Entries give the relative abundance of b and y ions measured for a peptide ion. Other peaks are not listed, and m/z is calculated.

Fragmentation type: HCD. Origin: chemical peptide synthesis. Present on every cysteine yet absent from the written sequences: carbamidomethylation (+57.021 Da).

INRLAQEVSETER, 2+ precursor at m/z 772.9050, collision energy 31
175.119:100 y1+|228.134:9 b2+|384.235:41 b3+|405.209:56 y3+|497.319:7 b4+|
568.357:8 b5+|621.284:28 y5+|659.341:22 y11++|696.415:19 b6+|716.363:7 y12++|
720.352:52 y6+|825.458:49 b7+|849.395:32 y7+|924.526:38 b8+|977.453:38 y8+|
1048.491:63 y9+|1140.601:60 b10+|1161.575:66 y10+|1241.648:9 b11+|1370.691:39 b12+

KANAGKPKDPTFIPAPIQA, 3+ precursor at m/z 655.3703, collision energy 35
200.139:10 b2+|218.114:82 y2+|314.182:7 b3+|331.198:4 y3+|385.219:8 b4+|
428.250:27 y4+|442.241:7 b5+|455.759:4 b9++|499.287:3 y5+|554.809:4 b11++|
570.336:25 b6+|596.340:8 y6+|628.343:35 b12++|667.389:4 b7+|684.885:100 b13++|
697.888:8 y13++|733.412:23 b14++|768.930:90 b15++|790.446:3 y15++|795.484:3 b8+|
817.457:11 b16++|873.999:8 b17++|910.510:7 b9+|1007.563:1 b10+|1169.620:3 y11+|
1255.679:1 b12+

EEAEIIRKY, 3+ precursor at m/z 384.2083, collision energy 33
182.081:15 y1+|233.642:2 y3++|259.092:2 b2+|290.184:9 y4++|310.176:9 y2+|
330.130:2 b3+|346.726:36 y5++|411.248:13 y6++|446.766:27 y7++|466.277:40 y3+|
511.287:1 y8++|579.361:100 y4+|692.445:73 y5+|821.488:20 y6+|892.525:2 y7+

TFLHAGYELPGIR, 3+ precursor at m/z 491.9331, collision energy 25
175.119:3 y1+|221.642:43 y4++|249.123:3 b2+|278.184:2 y5++|345.224:11 y3+|
395.698:2 b7++|442.277:100 y4+|460.219:9 b8++|499.266:3 b4+|516.761:2 b9++|
555.361:7 y5+|556.796:2 y10++|570.303:4 b5+|613.338:8 y11++|627.325:3 b6+|
684.404:2 y6+|686.872:2 y12++|790.388:8 b7+|904.489:1 y8+|919.431:51 b8+|
975.526:2 y9+|1032.515:9 b9+

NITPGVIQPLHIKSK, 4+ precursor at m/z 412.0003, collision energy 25
147.113:4 y1+|228.134:14 b2+|234.145:3 y2+|274.845:2 y7+++|306.695:6 y5++|
329.182:13 b3+|355.226:9 y9+++|362.240:3 y3+|363.237:2 y6++|411.763:100 y7++|
439.606:23 y12+++|473.289:15 y13+++|475.324:3 y4+|475.793:9 y8++|483.256:16 b5+|
532.335:26 y9++|581.869:3 y10++|582.325:19 b6+|610.380:6 y11++|612.383:8 y5+|
658.906:3 y12++|695.409:3 b7+|725.467:2 y6+|822.520:17 y7+